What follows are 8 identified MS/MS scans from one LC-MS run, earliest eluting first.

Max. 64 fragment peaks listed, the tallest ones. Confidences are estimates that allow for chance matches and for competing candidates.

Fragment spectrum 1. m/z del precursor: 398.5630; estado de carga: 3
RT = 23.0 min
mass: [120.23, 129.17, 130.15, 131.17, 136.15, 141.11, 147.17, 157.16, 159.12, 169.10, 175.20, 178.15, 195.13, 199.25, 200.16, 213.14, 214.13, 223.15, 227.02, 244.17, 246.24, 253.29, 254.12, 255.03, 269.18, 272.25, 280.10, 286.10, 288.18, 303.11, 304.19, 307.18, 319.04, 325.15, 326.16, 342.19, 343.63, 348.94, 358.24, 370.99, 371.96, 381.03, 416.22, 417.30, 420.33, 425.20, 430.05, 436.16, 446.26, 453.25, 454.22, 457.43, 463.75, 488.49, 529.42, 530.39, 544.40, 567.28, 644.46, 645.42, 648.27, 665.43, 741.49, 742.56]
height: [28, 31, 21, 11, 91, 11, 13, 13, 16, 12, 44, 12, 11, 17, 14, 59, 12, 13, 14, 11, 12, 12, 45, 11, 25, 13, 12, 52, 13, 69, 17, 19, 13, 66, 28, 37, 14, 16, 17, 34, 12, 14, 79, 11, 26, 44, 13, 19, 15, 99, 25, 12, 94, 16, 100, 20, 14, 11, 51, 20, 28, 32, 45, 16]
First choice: RPAQPDLIQR
Posterior probability: 99%
Competing matches: none in contention
Fragment matches:
175.20: y1+ +R
303.11: y2+ +Q
416.22: y3+ +I
529.42: y4+ +L
644.46: y5+ +D
741.49: y6+ +P
254.12: b2+ +RP
325.15: b3+ +A
453.25: b4+ +Q
665.43: b6+ +PD
446.26: b8++ +LI
157.16: y1-H2O+
307.18: b3-H2O+
129.17: a1+
417.30: y3+ M+1
454.22: b4+ M+1
530.39: y4+ M+1
645.42: y5+ M+1
742.56: y6+ M+1

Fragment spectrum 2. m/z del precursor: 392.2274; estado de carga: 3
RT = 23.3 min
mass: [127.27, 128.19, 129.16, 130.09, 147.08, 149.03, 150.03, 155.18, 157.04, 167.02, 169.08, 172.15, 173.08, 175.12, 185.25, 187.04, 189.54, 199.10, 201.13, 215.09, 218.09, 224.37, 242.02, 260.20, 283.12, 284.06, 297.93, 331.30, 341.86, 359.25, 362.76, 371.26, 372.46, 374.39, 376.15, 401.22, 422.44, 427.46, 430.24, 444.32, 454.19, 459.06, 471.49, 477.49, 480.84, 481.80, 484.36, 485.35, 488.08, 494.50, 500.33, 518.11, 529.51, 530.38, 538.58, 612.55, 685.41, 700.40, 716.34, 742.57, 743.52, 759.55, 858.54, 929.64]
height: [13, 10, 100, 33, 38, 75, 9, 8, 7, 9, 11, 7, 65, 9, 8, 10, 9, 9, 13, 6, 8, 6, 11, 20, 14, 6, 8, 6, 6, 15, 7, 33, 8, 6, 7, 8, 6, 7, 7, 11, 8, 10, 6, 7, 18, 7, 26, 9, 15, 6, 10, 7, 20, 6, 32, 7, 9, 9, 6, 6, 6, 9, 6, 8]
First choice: TVSKDDAVVLK
Posterior probability: 99%
Competing matches: none in contention
Fragment matches:
147.08: y1+ +K
260.20: y2+ +L
359.25: y3+ +V
529.51: y5+ +AV
759.55: y7+ +DD
444.32: y8++ +K
488.08: y9++ +S
201.13: b2+ +TV
129.16: y1-H2O+
371.26: y7-H2O++
173.08: a2+
530.38: y5+ M+1

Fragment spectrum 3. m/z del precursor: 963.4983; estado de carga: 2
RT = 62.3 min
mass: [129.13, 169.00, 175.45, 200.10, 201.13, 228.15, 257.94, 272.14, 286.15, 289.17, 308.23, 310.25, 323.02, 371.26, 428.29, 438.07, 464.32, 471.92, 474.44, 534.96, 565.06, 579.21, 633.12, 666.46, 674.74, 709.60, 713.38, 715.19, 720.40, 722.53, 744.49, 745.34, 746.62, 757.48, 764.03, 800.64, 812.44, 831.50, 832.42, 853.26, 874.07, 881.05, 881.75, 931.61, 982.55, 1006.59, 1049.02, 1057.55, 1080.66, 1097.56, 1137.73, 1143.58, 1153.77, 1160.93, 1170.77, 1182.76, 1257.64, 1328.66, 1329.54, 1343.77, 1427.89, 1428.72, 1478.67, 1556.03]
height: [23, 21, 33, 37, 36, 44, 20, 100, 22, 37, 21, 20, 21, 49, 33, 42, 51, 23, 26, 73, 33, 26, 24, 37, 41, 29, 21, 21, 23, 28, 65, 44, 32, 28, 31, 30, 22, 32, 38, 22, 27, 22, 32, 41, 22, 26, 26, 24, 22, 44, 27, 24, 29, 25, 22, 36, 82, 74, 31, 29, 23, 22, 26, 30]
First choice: SLAQVVAC(cam)DTHPLYVPR
Posterior probability: 99%
Competing matches: none in contention
Fragment matches:
371.26: y3+ +VPR
744.49: y6+ +PLY
982.55: y8+ +TH
1097.56: y9+ +D
1257.64: y10+ +C(cam)
1328.66: y11+ +A
1427.89: y12+ +V
764.03: y13++ +V
1080.66: y9-NH3+
812.44: b8-NH3+
272.14: b3+ or y2+
1329.54: y11+ M+1
1428.72: y12+ M+1

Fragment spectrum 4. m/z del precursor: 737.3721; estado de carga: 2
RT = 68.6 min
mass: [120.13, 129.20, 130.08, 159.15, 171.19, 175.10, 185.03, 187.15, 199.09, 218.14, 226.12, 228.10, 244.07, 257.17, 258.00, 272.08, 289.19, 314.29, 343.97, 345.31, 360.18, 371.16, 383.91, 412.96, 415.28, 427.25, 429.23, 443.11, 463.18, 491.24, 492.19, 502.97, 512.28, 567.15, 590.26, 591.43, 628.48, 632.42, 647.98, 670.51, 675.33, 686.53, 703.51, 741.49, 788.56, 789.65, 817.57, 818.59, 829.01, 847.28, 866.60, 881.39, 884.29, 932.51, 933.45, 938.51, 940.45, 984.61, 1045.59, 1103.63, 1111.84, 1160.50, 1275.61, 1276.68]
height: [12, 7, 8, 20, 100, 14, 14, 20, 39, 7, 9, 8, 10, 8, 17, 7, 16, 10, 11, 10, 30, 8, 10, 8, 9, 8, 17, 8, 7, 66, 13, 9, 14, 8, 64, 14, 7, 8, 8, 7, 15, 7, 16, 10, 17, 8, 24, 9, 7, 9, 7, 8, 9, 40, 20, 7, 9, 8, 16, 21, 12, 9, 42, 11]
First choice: VVDDLDNLVMANR
Posterior probability: 99%
Competing matches: none in contention
Fragment matches:
175.10: y1+ +R
289.19: y2+ +N
360.18: y3+ +A
491.24: y4+ +M
590.26: y5+ +V
703.51: y6+ +L
817.57: y7+ +N
932.51: y8+ +D
1045.59: y9+ +L
1160.50: y10+ +D
1275.61: y11+ +D
199.09: b2+ +VV
314.29: b3+ +D
429.23: b4+ +D
272.08: y2-NH3+
171.19: a2+
492.19: y4+ M+1
591.43: y5+ M+1
818.59: y7+ M+1
933.45: y8+ M+1
1276.68: y11+ M+1

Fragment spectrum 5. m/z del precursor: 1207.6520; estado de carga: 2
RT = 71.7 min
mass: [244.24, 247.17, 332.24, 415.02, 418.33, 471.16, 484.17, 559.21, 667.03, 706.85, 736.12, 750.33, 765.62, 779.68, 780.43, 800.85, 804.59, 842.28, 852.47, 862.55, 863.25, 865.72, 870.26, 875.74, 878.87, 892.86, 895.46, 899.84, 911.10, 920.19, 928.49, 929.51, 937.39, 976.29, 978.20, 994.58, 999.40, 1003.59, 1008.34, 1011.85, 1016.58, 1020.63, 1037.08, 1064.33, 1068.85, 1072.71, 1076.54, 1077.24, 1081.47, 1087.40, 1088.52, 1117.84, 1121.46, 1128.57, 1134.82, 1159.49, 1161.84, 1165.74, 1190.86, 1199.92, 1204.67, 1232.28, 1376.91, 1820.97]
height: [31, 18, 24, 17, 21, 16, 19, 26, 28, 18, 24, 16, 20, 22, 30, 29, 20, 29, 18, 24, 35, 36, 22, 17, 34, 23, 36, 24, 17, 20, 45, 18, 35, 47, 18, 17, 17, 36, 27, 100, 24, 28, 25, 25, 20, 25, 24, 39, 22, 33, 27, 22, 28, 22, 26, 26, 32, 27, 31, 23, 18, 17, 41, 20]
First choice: AMFANMSAALIKHEQIVTTLPK
Posterior probability: 90%
Competing matches: none in contention
Fragment matches:
244.24: y2+ +PK
559.21: y5+ +TTL
1165.74: y10+
895.46: b9+
1008.34: b10+ +L
1121.46: b11+ +I
878.87: b16++
928.49: b17++ +V
1134.82: b21++
332.24: b3-H2O+
736.12: b7-NH3+

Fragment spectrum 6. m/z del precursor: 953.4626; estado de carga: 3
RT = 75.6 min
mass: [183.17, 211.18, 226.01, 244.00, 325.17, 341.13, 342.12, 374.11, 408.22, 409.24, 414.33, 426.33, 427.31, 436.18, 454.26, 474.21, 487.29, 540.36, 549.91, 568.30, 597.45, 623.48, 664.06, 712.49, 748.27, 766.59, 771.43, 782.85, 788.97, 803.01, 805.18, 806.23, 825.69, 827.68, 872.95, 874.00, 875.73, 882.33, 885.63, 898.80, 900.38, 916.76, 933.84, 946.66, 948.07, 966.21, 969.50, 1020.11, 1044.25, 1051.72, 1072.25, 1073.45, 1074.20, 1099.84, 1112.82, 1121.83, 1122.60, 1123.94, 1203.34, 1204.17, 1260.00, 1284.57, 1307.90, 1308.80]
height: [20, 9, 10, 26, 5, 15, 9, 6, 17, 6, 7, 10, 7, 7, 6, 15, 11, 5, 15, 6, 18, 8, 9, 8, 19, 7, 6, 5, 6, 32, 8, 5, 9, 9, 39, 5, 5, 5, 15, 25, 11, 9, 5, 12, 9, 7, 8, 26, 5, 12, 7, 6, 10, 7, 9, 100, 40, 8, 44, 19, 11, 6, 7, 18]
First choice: ENPIYPYWHQIGFDERNPKPTAW
Posterior probability: 90%
Competing matches: none in contention
Fragment matches:
474.21: y4+
969.50: y8+
549.91: y9++ +E
898.80: y15++
1121.83: y18++ +PYW
748.27: y18+++
1203.34: y19++ +Y
1260.00: y20++ +I
244.00: b2+ +EN
341.13: b3+ +P
454.26: b4+ +I
885.63: b22+++
226.01: b2-H2O+
436.18: b4-H2O+
712.49: b11-H2O++

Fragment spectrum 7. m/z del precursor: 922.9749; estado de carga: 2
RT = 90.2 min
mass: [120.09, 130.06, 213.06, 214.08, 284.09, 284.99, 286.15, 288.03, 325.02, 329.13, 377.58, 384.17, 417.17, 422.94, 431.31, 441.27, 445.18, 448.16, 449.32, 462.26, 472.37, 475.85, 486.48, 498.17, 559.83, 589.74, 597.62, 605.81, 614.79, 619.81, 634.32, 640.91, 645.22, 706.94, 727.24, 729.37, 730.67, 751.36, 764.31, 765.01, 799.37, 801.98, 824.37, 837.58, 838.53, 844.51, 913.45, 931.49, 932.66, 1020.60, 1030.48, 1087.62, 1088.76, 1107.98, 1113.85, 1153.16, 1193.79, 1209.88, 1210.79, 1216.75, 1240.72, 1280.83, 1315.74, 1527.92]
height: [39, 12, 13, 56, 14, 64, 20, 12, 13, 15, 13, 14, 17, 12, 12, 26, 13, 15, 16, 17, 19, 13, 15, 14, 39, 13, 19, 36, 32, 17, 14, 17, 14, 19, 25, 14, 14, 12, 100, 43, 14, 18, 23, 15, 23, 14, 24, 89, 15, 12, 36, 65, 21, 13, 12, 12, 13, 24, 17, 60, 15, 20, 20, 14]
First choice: LGFPDVEGVSDGAEALIR
Posterior probability: 99%
Competing matches: none in contention
Fragment matches:
472.37: y4+
729.37: y7+ +GAE
844.51: y8+ +D
931.49: y9+ +S
1030.48: y10+ +V
1087.62: y11+ +G
1216.75: y12+ +E
1315.74: y13+ +V
1527.92: y15+ +PD
764.31: y15++
120.09: imm F
932.66: y9+ M+1
1088.76: y11+ M+1

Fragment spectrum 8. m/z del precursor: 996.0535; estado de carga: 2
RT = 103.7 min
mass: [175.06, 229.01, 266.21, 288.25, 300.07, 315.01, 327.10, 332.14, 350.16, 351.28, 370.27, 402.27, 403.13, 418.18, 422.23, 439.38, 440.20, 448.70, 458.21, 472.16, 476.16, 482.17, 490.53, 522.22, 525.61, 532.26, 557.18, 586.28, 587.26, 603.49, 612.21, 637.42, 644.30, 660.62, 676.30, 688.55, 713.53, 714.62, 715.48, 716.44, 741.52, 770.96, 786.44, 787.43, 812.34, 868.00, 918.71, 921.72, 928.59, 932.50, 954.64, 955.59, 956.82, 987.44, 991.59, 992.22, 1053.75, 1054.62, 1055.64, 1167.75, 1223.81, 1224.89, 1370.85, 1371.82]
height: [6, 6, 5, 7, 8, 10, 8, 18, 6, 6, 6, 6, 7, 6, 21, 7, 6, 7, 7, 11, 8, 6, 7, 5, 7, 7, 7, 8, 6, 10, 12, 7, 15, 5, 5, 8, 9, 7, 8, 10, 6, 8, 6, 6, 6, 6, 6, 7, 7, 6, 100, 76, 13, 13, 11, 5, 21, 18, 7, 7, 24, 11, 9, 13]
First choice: YSVLSAFGLVPAAAAGVEIR
Posterior probability: 99%
Competing matches: none in contention
Fragment matches:
175.06: y1+ +R
288.25: y2+ +I
644.30: y6+
715.48: y7+ +A
786.44: y8+ +A
954.64: y10+ +PA
1053.75: y11+ +V
1223.81: y13+ +GL
1370.85: y14+ +F
350.16: b3+ +YSV
332.14: b3-H2O+
532.26: b5-H2O+
603.49: b6-H2O+ or y13-H2O++
987.44: precursor-H2O++
955.59: y10+ M+1
1054.62: y11+ M+1
1224.89: y13+ M+1

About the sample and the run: Sample from Methylorubrum extorquens PA1. The sample: strain: PA1; material: bacterial cells. Protease used: trypsin. The mass spectrometer used was Orbitrap Fusion, with HCD as the fragmentation method. MS2 resolution: low (0.5 m/z tolerance).